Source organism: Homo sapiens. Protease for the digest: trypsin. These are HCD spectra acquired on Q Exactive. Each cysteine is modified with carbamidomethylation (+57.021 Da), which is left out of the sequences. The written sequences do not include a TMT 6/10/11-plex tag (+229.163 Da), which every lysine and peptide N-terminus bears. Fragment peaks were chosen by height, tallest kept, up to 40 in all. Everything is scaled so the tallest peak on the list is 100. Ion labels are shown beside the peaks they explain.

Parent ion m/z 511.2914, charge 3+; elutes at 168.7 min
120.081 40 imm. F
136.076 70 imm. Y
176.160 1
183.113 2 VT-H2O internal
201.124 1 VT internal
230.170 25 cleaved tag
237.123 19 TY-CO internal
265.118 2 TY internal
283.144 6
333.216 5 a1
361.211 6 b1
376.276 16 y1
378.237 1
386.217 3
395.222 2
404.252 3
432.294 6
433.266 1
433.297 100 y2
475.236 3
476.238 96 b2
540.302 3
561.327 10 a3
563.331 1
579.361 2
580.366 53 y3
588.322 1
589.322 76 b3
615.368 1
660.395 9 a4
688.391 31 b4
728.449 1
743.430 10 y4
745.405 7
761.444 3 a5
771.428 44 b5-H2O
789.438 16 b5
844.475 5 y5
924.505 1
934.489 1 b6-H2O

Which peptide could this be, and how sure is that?
MDLVTYFGK 0.99

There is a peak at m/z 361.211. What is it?
The ion observed at m/z 361.211 is b1. It represents the first residue (M), charge 1+.

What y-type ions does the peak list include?
y1, y2, y3, y4 and y5.

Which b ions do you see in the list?
b1, b2, b3, b4 and b5.